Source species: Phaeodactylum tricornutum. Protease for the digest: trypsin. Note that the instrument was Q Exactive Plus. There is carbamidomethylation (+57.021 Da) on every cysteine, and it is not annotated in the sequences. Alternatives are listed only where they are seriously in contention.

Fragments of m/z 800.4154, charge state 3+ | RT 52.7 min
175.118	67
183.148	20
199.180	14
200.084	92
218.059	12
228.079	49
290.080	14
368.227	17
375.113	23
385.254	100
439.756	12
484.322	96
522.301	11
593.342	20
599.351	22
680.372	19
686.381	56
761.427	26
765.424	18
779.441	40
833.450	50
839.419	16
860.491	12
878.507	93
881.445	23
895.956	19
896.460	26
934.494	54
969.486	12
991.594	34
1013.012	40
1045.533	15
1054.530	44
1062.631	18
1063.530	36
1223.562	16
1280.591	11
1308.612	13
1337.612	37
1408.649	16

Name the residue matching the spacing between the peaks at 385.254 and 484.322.
Subtraction gives 99.068, which matches the residue mass of valine (V) (99.068).

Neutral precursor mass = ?
2398.224 Da = 3 × (m/z − 1.00728).

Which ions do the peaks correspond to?
175.12 -> y1 +R; 385.25 -> y3 +PI; 484.32 -> y4 +V; 599.35 -> y5 +D; 686.38 -> y6 +S; 833.45 -> y7 +F; 934.49 -> y8 +T; 1063.53 -> y9 +E; 1223.56 -> y10 +C; 1280.59 -> y11 +G; 1337.61 -> y12 +G; 1408.65 -> y13 +A; 522.30 -> b5; 593.34 -> b6 +A; 680.37 -> b7 +S; 779.44 -> b8 +V; 878.51 -> b9 +V; 439.76 -> b9²⁺; 991.59 -> b10 +I; 1062.63 -> b11 +A; 368.23 -> y3-NH3; 1045.53 -> y9-H2O; 761.43 -> b8-H2O; 860.49 -> b9-H2O; 199.18 -> a2; 218.06 -> int GC; 290.08 -> int CE

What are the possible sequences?
1. ILTGHASVVIAGGCETFSDVPIR [0.99]

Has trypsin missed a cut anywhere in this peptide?
The peptide contains none.

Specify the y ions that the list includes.
y1, y3, y4, y5, y6, y7, y8, y9, y10, y11, y12 and y13.

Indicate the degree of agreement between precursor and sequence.
Error in ppm: -3.0 (calculated m/z 800.4178).